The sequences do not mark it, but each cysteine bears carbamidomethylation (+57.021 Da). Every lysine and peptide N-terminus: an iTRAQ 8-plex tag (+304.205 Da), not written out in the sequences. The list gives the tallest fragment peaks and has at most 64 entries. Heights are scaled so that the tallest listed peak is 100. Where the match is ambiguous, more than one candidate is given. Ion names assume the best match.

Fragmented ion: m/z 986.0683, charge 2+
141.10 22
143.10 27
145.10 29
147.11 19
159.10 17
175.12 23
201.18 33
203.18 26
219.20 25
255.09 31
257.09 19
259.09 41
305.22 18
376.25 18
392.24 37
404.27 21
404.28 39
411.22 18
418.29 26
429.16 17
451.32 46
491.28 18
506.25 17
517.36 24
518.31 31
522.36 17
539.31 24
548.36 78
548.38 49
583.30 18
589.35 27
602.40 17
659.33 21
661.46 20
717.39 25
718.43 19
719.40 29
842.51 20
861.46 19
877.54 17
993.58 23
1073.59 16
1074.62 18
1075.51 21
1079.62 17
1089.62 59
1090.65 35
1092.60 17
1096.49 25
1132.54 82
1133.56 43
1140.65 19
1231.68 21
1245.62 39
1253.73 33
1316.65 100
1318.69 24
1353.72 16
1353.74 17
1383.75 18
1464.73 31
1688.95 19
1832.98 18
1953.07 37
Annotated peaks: 175.12 (y(1) +R), 993.58 (y(9)), 1140.65 (y(10) +F), 1253.73 (y(11) +L), 404.28 (b(1) +V), 589.35 (b(3) +NA), 1079.62 (b(7))
Proposed peptides:
1) VNAELFTLTYGAIVR | 0.90
Formula: C84[13C]7H147N22[15N]O25
Theoretical neutral mass: 1970.1144 Da
Mass error: +3.9 ppm
Backbone bonds with an ion: 7 of 14

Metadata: This sample is of Arachis hypogaea origin. The peptides result from digestion with trypsin. What were the spectra measured on? TripleTOF 5600.